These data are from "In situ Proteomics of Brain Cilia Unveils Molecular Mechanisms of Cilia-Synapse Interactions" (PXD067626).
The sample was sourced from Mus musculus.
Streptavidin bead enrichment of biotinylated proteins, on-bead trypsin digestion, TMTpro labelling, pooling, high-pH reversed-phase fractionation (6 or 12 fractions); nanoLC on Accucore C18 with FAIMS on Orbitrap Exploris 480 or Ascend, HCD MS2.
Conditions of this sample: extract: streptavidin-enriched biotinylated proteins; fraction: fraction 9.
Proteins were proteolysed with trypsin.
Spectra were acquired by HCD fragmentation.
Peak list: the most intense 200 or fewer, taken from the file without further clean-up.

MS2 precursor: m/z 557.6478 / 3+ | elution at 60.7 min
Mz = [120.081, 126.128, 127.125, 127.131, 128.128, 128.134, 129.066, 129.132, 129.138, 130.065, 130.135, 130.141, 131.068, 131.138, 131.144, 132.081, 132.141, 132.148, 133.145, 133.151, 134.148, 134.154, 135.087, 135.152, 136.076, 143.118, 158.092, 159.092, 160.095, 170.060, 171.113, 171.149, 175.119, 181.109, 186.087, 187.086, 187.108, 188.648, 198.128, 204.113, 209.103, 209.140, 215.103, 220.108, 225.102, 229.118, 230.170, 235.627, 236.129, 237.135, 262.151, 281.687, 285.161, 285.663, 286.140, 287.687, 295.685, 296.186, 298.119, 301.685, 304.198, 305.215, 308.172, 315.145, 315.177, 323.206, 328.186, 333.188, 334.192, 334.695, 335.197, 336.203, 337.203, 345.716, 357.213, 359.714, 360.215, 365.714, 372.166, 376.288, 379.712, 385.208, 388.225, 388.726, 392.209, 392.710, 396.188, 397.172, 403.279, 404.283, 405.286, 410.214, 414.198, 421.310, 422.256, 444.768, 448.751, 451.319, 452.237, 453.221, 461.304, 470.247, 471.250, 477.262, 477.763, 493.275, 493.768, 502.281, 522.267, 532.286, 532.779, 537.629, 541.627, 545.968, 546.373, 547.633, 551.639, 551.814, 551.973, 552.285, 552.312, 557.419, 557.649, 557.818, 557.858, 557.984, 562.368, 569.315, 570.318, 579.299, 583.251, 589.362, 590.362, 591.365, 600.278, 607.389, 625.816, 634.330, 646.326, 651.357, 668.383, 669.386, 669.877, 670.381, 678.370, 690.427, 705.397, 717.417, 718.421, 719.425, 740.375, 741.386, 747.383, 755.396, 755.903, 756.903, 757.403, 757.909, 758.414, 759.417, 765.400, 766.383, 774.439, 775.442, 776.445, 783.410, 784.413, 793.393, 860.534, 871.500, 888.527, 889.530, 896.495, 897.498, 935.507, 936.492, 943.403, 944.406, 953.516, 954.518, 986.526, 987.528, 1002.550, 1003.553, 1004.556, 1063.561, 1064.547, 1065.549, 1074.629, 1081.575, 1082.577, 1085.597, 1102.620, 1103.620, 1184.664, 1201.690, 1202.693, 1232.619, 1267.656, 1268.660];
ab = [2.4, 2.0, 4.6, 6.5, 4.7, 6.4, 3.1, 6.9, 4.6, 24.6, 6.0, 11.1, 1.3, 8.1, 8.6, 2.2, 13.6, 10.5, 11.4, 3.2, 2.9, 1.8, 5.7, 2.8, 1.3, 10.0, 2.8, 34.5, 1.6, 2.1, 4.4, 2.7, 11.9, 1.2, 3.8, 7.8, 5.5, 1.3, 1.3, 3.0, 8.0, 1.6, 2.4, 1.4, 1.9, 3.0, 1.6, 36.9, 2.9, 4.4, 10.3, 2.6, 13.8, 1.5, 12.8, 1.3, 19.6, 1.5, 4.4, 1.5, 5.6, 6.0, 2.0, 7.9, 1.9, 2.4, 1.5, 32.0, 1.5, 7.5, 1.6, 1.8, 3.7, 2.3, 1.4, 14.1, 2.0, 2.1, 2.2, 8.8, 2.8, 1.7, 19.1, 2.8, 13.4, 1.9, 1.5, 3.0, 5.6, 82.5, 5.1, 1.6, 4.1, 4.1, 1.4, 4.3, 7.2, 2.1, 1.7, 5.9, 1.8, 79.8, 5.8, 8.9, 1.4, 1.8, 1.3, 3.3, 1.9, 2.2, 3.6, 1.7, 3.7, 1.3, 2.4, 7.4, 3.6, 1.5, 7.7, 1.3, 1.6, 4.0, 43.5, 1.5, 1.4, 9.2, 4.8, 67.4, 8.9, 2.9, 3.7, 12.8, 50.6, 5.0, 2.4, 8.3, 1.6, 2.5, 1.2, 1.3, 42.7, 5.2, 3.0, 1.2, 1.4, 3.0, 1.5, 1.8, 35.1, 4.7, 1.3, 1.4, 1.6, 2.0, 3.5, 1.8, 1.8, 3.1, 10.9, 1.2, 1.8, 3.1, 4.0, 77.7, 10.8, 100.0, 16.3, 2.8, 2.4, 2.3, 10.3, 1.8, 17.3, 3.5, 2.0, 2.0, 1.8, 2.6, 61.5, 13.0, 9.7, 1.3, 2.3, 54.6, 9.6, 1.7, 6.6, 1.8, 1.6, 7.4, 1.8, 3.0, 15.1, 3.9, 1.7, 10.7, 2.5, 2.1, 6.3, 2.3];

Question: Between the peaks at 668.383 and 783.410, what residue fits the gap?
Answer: The difference is 115.027, which corresponds to aspartate (D), residue mass 115.027.

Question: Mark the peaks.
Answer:
175.119 y1
262.151 y2
333.188 y3
470.247 y4
235.627 y4++
569.315 y5
285.161 y5++
668.383 y6
334.695 y6++
783.410 y7
392.209 y7++
896.495 y8
448.751 y8++
953.516 y9
477.262 y9++
1081.575 y10
1267.656 y11
634.330 y11++
404.283 b1
590.362 b2
718.421 b3
775.442 b4
888.527 b5
1003.553 b6
1102.620 b7
1201.690 b8
669.877 b9++
705.397 b10++
158.092 y1-NH3
315.177 y3-H2O
452.237 y4-H2O
453.221 y4-NH3
552.285 y5-NH3
651.357 y6-NH3
765.400 y7-H2O
766.383 y7-NH3
935.507 y9-H2O
936.492 y9-NH3
1063.561 y10-H2O
1064.547 y10-NH3
532.286 y10-H2O++
532.779 y10-NH3++
625.816 y11-NH3++
758.414 b4-NH3
871.500 b5-NH3
986.526 b6-NH3
1085.597 b7-NH3
1184.664 b8-NH3
376.288 a1
562.368 a2
690.427 a3
860.534 a5
1074.629 a7
551.639 prec-H2O+++
551.973 prec-NH3+++
557.649 prec+++
143.118 internal-GL-CO
171.113 internal-GL
181.109 internal-HA-CO
186.087 internal-QG
187.108 internal-DV-CO
209.103 internal-HA
209.140 internal-VH-CO
215.103 internal-DV
229.118 internal-LD
237.135 internal-VH
286.140 internal-GLD
308.172 internal-VHA
315.145 internal-WQ
328.186 internal-LDV
336.203 internal-VVH
372.166 internal-WQG
385.208 internal-GLDV
414.198 internal-QGLD
159.092 immonium W
305.215 tag ion
126.128 tag reporter
127.125 tag reporter
127.131 tag reporter
128.128 tag reporter
128.134 tag reporter
129.132 tag reporter
129.138 tag reporter
130.135 tag reporter
130.141 tag reporter
131.138 tag reporter
131.144 tag reporter
132.141 tag reporter
132.148 tag reporter
133.145 tag reporter
133.151 tag reporter
134.148 tag reporter
134.154 tag reporter
135.152 tag reporter
160.095 immonium W M+1
236.129 y4++ M+1
285.663 y5++ M+1
334.192 y3 M+1
335.197 y6++ M+1
392.710 y7++ M+1
405.286 b1 M+1
471.250 y4 M+1
477.763 y9++ M+1
552.312 prec-NH3+++ M+1
557.984 prec+++ M+1
570.318 y5 M+1
591.365 b2 M+1
669.386 y6 M+1
670.381 b9++ M+1
719.425 b3 M+1
759.417 b4-NH3 M+1
776.445 b4 M+1
784.413 y7 M+1
889.530 b5 M+1
897.498 y8 M+1
954.518 y9 M+1
987.528 b6-NH3 M+1
1004.556 b6 M+1
1065.549 y10-NH3 M+1
1082.577 y10 M+1
1103.620 b7 M+1
1202.693 b8 M+1
1268.660 y11 M+1

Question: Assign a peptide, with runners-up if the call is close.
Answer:
  [+304.2071]-VWQGLDVVHASR | 99%

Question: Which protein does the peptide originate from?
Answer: Nucleoside diphosphate kinase 3 (Nme3, Q9WV85), residues 94 to 105.